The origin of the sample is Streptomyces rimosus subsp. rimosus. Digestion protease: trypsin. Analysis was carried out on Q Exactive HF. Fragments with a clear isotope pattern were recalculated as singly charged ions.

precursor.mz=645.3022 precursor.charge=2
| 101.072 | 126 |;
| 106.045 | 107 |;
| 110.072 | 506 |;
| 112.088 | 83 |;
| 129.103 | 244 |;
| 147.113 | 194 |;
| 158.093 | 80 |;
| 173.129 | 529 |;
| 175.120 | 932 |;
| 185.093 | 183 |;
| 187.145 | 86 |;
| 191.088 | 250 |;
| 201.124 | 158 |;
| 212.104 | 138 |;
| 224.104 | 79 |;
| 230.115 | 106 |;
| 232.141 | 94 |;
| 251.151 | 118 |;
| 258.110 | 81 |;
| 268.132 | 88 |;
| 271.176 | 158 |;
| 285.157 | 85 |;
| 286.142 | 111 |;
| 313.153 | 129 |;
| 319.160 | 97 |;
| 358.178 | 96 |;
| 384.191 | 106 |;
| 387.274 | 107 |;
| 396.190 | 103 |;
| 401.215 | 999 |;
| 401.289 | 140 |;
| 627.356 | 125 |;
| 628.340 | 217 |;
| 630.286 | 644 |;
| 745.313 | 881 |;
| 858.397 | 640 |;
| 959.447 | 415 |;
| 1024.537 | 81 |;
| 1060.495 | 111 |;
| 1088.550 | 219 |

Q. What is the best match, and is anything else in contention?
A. AGTTTLDGGDPER
Confidence: very strong, 99%
Not ruled out: none

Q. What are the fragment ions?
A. 175.120 (y1), 401.215 (y3), 630.286 (y6), 745.313 (y7), 858.397 (y8), 959.447 (y9), 1060.495 (y10), 230.115 (b3), 158.093 (y1-NH3), 384.191 (y3-NH3), 212.104 (b3-H2O), 313.153 (b4-H2O), 101.072 (a2), 286.142 (int. LDG), 112.088 (immonium R-NH3)

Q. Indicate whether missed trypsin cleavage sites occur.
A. None present.

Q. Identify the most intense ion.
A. At m/z 401.215: y3, corresponding to the last 3 residues (PER), charge 1+.

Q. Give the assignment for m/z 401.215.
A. The peak at m/z 401.215 is assigned to y3, which represents the last 3 residues (PER), charge 1+.

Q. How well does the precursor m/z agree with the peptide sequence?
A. The calculated m/z is 645.3020, so the error is +0.3 ppm.